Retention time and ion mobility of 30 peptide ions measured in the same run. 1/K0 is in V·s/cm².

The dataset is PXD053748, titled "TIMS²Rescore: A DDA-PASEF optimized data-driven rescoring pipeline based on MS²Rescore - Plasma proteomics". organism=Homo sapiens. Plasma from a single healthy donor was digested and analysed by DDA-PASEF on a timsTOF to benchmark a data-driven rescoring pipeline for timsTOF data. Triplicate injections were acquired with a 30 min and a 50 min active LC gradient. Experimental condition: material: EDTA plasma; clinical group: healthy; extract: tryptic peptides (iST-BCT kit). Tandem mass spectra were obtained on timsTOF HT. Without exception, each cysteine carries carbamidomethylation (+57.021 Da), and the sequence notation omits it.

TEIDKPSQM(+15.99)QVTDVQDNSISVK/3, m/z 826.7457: 35.0 min, 1/K0 0.974
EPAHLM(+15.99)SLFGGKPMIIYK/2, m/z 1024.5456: 48.5 min, 1/K0 1.251
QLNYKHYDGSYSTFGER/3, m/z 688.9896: 30.7 min, 1/K0 0.869
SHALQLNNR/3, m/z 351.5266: 10.9 min, 1/K0 0.710
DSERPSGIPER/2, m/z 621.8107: 13.4 min, 1/K0 0.901
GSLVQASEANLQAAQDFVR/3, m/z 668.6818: 50.4 min, 1/K0 0.955
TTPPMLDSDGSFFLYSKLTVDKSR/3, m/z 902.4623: 51.0 min, 1/K0 1.051
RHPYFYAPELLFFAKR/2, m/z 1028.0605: 50.5 min, 1/K0 1.218
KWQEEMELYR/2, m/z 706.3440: 38.0 min, 1/K0 1.011
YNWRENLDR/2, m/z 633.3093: 27.6 min, 1/K0 0.961
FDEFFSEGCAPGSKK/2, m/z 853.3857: 40.1 min, 1/K0 1.089
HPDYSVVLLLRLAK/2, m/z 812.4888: 51.0 min, 1/K0 1.141
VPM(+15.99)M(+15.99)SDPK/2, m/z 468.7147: 6.1 min, 1/K0 0.835
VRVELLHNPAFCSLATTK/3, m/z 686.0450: 47.3 min, 1/K0 0.918
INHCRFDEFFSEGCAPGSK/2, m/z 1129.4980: 43.3 min, 1/K0 1.238
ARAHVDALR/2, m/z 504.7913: 7.1 min, 1/K0 0.857
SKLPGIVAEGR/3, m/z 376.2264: 26.9 min, 1/K0 0.723
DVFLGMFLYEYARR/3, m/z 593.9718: 52.0 min, 1/K0 0.883
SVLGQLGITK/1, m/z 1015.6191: 47.0 min, 1/K0 1.251
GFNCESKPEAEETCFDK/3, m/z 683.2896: 26.6 min, 1/K0 0.872
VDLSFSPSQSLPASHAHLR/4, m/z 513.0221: 45.5 min, 1/K0 0.821
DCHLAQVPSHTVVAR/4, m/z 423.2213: 26.3 min, 1/K0 0.799
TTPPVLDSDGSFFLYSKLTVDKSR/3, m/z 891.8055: 50.8 min, 1/K0 1.056
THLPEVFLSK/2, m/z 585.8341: 44.5 min, 1/K0 0.966
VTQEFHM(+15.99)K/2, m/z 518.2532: 6.9 min, 1/K0 0.860
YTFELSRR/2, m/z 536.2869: 29.3 min, 1/K0 0.890
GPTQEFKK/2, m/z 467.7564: 7.2 min, 1/K0 0.788
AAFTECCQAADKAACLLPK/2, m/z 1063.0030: 42.1 min, 1/K0 1.224
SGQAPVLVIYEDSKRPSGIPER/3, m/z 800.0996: 46.4 min, 1/K0 1.023
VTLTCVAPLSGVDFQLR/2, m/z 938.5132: 51.5 min, 1/K0 1.149